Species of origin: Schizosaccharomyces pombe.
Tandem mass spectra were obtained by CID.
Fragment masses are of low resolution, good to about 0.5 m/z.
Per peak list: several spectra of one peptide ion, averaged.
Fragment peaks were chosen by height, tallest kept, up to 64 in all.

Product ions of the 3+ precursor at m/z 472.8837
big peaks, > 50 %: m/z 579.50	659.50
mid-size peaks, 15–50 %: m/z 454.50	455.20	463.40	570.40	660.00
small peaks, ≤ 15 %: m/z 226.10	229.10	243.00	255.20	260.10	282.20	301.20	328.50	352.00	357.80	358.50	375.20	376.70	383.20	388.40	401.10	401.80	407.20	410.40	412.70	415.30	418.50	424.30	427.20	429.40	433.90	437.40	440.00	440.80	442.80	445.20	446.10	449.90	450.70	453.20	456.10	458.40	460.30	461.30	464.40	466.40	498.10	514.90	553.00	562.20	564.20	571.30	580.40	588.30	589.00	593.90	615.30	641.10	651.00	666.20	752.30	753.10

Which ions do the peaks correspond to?
y4 (615.30), y5 +H (752.30), y7²⁺ +YL (514.90), y8²⁺ +E (579.50), y9²⁺ +C(cam) (659.50), b2 +VC(cam) (260.10), y8-H2O²⁺ (570.40)

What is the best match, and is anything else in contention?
{"VC(cam)EYLHYNYR": 0.98}

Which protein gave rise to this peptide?
Elongin-C (elc1, Q9USX9), residues 59 to 68.

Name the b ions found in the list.
b2.